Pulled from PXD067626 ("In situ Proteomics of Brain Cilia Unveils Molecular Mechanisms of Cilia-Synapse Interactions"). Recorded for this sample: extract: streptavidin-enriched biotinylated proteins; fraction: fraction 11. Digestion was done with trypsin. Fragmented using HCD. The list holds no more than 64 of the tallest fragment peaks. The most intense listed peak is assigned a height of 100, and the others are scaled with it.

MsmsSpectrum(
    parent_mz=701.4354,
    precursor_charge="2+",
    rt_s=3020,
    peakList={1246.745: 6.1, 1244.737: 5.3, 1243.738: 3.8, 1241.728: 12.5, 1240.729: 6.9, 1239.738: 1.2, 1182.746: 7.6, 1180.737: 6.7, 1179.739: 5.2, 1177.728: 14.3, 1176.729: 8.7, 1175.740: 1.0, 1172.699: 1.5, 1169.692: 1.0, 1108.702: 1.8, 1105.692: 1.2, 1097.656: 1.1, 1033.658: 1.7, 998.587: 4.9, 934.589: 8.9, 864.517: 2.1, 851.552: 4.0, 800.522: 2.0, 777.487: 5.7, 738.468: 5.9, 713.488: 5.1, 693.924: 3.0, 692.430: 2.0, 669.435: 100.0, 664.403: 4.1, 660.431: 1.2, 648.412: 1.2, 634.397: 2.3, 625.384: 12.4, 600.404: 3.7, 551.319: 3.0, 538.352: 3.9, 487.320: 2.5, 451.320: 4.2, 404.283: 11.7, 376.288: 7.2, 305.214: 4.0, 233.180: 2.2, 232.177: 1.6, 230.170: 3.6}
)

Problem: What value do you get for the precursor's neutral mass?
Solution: It comes to 1400.856 Da, via (m/z − 1.00728) × 2.

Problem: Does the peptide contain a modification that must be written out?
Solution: Yes: a TMTpro tag on the N-terminus, oxidation on M2 and a TMTpro tag on K7.

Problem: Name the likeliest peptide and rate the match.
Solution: (tmtpro)-VM(ox)LISSK(tmtpro)
P(correct): 99%

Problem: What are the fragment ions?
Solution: 305.214 -> whole tag | 376.288 -> a1 | 404.283 -> b1 | 451.320 -> y1 | 487.320 -> b2-CH4SO | 538.352 -> y2 | 551.319 -> b2 | 600.404 -> b3-CH4SO | 625.384 -> y3 | 664.403 -> b3 | 669.435 -> precursor-CH4SO++ | 692.430 -> precursor-H2O++ | 713.488 -> b4-CH4SO | 738.468 -> y4 | 777.487 -> b4 | 800.522 -> b5-CH4SO | 851.552 -> y5 | 864.517 -> b5 | 934.589 -> y6-CH4SO | 998.587 -> y6

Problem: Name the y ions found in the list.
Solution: y1, y2, y3, y4, y5 and y6.

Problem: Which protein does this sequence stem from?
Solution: NMDA receptor synaptonuclear signaling and neuronal migration factor (Nsmf, Q99NF2), residues 350 to 356.

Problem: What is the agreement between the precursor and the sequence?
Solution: Since the calculated m/z is 701.4352, the error works out to +0.3 ppm.